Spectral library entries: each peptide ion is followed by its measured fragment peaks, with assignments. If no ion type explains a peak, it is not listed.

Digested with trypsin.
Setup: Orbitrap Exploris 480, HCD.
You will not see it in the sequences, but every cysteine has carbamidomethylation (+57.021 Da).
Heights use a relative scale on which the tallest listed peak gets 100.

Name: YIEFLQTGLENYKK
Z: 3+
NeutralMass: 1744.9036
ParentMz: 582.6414
mzs: [101.07, 102.05, 120.08, 129.10, 130.09, 136.08, 147.11, 215.14, 242.15, 243.13, 249.12, 249.16, 277.12, 277.15, 406.20, 531.78, 532.28, 552.31, 597.33, 670.86, 681.36, 726.38, 735.38, 791.92, 794.44, 851.46, 952.51, 1063.54, 1080.57, 1193.65]
intensities: [13, 7, 22, 19, 7, 100, 15, 6, 7, 8, 14, 76, 16, 16, 6, 7, 11, 17, 9, 8, 10, 13, 17, 5, 7, 46, 38, 13, 13, 7]
annotation: ["immonium Q", "immonium E", "immonium F", "y1-H2O", "y1-NH3", "immonium Y", "y1", "int IE-CO", "int LQ", "int IE", "int EF-CO", "a2", "int EF", "b2", "b3", "y9-H2O^2", "y9-NH3^2", "y4", "y10^2", "y11^2", "y5", "y12-H2O^2", "y12^2", "y13^2", "y6", "y7", "y8", "y9-NH3", "y9", "y10"]
Confidence: 99%

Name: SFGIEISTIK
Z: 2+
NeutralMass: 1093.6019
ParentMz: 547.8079
mzs: [120.08, 129.10, 130.09, 147.11, 207.11, 260.20, 292.13, 690.40, 860.51]
intensities: [18, 54, 55, 100, 50, 58, 10, 12, 37]
annotation: ["immonium F", "y1-H2O", "y1-NH3", "y1", "a2", "y2", "b3", "y6", "y8"]
Confidence: 99%

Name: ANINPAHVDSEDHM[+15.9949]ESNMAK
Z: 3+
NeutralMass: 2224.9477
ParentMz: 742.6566
mzs: [110.07, 129.10, 130.09, 147.11, 169.06, 186.09, 200.14, 218.15, 299.17, 413.21, 482.20, 539.72, 643.27, 721.32, 736.98, 762.34, 823.33, 826.34, 875.38, 898.37, 907.38, 963.40, 964.40, 1040.42]
intensities: [24, 29, 10, 22, 16, 100, 10, 10, 23, 11, 15, 11, 12, 15, 20, 9, 21, 20, 26, 14, 58, 11, 29, 17]
annotation: ["immonium H", "y1-H2O", "y1-NH3", "y1", "b2-NH3", "b2", "y2-H2O", "y2", "b3", "b4", "y8^2", "y9^2", "y17^3", "precursor-CH4SO^3", "precursor-NH3^3", "y7-CH4SO", "y14^2", "y7", "y16-CH4SO^2", "y16-H2O^2", "y16^2", "y8", "y17^2", "b19^2"]
Confidence: 90%
Close rivals: ANINPAHVDSEDHMESNM[+15.9949]AK (10%)

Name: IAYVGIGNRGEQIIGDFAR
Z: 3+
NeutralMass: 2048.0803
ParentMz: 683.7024
mzs: [101.07, 102.05, 120.08, 136.08, 157.13, 175.12, 185.13, 228.13, 348.19, 393.22, 460.25, 678.36, 716.87, 773.41, 801.92, 851.45, 932.99, 968.51]
intensities: [22, 11, 29, 57, 16, 19, 21, 15, 21, 11, 43, 10, 28, 14, 100, 37, 37, 30]
annotation: ["immonium Q", "immonium E", "immonium F", "immonium Y", "a2", "y1", "b2", "int GIG", "b3", "y3", "y8^2", "y6", "y13^2", "y14^2", "y15^2", "y16^2", "y17^2", "y18^2"]
Confidence: 99%

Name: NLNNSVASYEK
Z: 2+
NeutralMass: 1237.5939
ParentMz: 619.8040
mzs: [129.10, 130.09, 136.08, 147.11, 171.11, 200.14, 211.11, 228.13, 229.09, 258.14, 276.16, 325.15, 342.18, 439.22, 440.21, 526.25, 579.28, 597.29, 610.80, 611.29, 696.35, 783.39, 897.43, 993.45, 994.45, 1011.47]
intensities: [10, 5, 4, 10, 3, 100, 5, 35, 4, 5, 4, 3, 6, 7, 4, 14, 4, 25, 4, 7, 12, 18, 25, 6, 13, 57]
annotation: ["y1-H2O", "y1-NH3", "immonium Y", "y1", "int VA", "a2", "b2-NH3", "b2", "int NN", "y2-H2O", "y2", "b3-NH3", "b3", "y3", "y8-H2O^2", "y4", "y5-H2O", "y5", "precursor-H2O^2", "precursor-NH3^2", "y6", "y7", "y8", "y9-H2O", "y9-NH3", "y9"]
Confidence: 99%